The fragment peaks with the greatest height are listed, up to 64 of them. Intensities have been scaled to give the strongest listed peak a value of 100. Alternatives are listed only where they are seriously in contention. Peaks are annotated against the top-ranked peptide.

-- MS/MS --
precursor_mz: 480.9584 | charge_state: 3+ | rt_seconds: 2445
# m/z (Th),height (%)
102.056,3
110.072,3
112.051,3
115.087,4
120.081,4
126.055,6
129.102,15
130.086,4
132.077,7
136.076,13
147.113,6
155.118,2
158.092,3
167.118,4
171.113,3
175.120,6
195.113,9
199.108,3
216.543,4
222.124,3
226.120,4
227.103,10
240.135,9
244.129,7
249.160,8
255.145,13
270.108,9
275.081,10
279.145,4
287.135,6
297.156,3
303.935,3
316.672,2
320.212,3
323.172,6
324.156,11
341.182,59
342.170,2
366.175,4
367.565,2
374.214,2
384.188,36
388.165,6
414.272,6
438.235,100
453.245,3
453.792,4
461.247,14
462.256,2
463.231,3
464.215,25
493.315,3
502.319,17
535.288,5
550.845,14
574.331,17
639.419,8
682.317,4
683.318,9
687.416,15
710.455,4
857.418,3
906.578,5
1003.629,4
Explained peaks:
y(1) +K 147.113
y(4) +PAV 414.272
y(6) +PK 639.419
y(6)(2+) 320.212
y(7) +A 710.455
y(9) +PV 906.578
y(9)(2+) 453.792
y(10) +P 1003.629
y(10)(2+) 502.319
y(11)(2+) +P 550.845
y(11)(3+) 367.565
b(2) +[Gln->pyro-Glu]-QK 240.135
b(3) +T 341.182
b(4) +P 438.235
b(5) +P 535.288
b(6)(2+) +P 316.672
y(1)-H2O 129.102
y(1)-NH3 130.086
b(2)-H2O 222.124
b(3)-H2O 323.172
b(3)-NH3 324.156
internal PP-CO 167.118
internal VA 171.113
internal PP 195.113
internal TP 199.108
internal PVAPK 493.315
Call: [Gln->pyro-Glu]-QKTPPPVAPKPAVK 99%
PTMs: cyclisation to pyroglutamate on the N-terminus | Formula: C68H113N17O17 | Calculated monoisotopic mass: 1439.8500 Da | Error: +2.3 ppm | Share of listed intensity explained: 53% | Source protein: Synaptopodin-2 (Synpo2, Q91YE8) | Species: Mus musculus | Observed mass: 1439.853 Da | Residues the ladder does not order: Q1-K2, P9-K10, P11-V13
Likely also present: NC[Carbamidomethyl]LISAQR [z=2] - y(1) 175.120, b(2) 275.081, y(3) 374.214, b(3) 388.165, y(4) 461.247, y(5) 574.331, y(6) 687.416

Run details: The biological material was derived from Mus musculus. Experimental condition: genotype: wild type; health: healthy. Peptides were produced with trypsin as the protease. Run on Q Exactive HF-X, fragmented with HCD.